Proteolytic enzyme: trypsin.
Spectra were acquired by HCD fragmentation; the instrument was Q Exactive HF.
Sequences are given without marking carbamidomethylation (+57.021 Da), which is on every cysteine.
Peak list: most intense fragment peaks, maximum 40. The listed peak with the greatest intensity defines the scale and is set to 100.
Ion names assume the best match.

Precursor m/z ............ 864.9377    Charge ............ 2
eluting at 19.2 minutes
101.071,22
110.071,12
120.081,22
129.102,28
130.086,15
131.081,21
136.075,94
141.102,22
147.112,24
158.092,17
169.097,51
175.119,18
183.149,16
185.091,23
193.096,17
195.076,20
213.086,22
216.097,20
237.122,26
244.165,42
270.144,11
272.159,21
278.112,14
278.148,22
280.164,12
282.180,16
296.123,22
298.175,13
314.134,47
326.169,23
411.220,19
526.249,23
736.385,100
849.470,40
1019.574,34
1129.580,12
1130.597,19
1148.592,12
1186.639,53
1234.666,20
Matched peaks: 147.112: y1 | 411.220: y3 | 526.249: y4 | 736.385: y6 | 849.470: y7 | 1019.574: y9 | 1234.666: y11 | 129.102: y1-H2O | 130.086: y1-NH3 | 1130.597: y10-NH3 | 213.086: b2-H2O | 314.134: b3-H2O | 216.097: internal SQ | 326.169: internal PID | 101.071: Imm-Q | 136.075: Imm-Y
Sequences that fit:
1) ETTYSQGILPIDTYK: high
Formula: C78H121N17O27; Monoisotopic mass: 1727.8618 Da; Precursor error: -0.5 ppm; Cleavages seen: 7 of 14; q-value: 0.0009; Neutral mass: 1727.861 Da